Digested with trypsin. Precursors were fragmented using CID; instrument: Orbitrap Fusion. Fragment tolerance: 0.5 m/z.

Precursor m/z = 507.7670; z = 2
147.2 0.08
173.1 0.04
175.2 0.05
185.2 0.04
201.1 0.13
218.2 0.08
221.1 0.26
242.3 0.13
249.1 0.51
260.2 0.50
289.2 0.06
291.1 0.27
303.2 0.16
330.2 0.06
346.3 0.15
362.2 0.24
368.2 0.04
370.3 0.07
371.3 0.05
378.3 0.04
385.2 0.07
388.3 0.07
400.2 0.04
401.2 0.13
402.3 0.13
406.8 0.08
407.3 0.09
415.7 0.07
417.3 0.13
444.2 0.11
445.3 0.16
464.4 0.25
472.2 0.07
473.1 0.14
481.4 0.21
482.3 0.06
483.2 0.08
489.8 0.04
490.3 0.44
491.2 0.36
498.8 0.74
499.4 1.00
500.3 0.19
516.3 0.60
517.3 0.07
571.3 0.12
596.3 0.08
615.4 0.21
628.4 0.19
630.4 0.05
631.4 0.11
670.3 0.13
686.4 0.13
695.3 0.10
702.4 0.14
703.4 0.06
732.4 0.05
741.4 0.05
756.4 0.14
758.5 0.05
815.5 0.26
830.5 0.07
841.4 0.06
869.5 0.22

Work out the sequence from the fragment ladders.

Precursor neutral mass is 1013.519 Da (m/z 507.7670, charge state 2+).

Here is the y series, read from the C-terminus and starting from water plus a proton (19.018):
y1 175.2: +156.2 = R
y2 289.2: +114.0 = N
y3 417.3: +128.1 = K/Q
y4 516.3: +99.0 = V
y5 615.4: +99.1 = V
y6 702.4: +87.0 = S
y7 830.5: +128.1 = K/Q
Remainder from the last y ion to MH+: 184.0 = a gap (could be A + L/I, or P + S, in either order)

That gives <184.0>(K/Q)SVV(K/Q)NR; these steps do not settle the rest.

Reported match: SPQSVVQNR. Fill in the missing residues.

SP weighs 184.085, for the gap of 184.0.
Calculated mass 1013.525 Da; observed 1013.519 Da.

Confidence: 99%
Interpreted peaks:
  175.2 y1
  185.2 b2
  289.2 y2
  415.7 y7²⁺
  417.3 y3
  464.4 y8²⁺
  498.8 p-H2O²⁺
  516.3 y4
  517.3 y4 13C
  615.4 y5
  702.4 y6
  703.4 y6 13C
  830.5 y7